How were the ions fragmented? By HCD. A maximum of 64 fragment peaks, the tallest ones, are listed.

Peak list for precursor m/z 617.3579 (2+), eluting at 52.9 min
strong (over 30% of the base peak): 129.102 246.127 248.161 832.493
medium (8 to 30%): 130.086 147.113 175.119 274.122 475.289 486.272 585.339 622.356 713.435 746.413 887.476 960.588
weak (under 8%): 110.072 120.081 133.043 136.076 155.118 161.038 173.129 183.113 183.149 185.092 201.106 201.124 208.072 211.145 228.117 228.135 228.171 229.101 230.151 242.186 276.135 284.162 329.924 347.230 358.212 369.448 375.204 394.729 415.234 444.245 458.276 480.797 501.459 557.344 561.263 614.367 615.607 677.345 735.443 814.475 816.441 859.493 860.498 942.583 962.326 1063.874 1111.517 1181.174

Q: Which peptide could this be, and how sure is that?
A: C[+57.0215]IKPLFGAVTK - confident

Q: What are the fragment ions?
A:
120.081 Imm-F
129.102 y1-18
130.086 y1-17
133.043 a1
147.113 y1
173.129 internal VT-28
183.113 internal VT-18
183.149 internal PL-28
201.124 internal VT
211.145 internal PL
228.135 internal GAV
230.151 y2-18
242.186 internal IK
246.127 a2
248.161 y2
274.122 b2
276.135 internal FGA
347.230 y3
358.212 internal PLF
375.204 internal FGAV
415.234 internal PLFG
444.245 b8(2+)
475.289 y5
480.797 y9(2+)
486.272 internal PLFGA
585.339 internal PLFGAV
622.356 y6
735.443 y7
814.475 y8-18
816.441 b7
832.493 y8
887.476 b8
942.583 y9-18
960.588 y9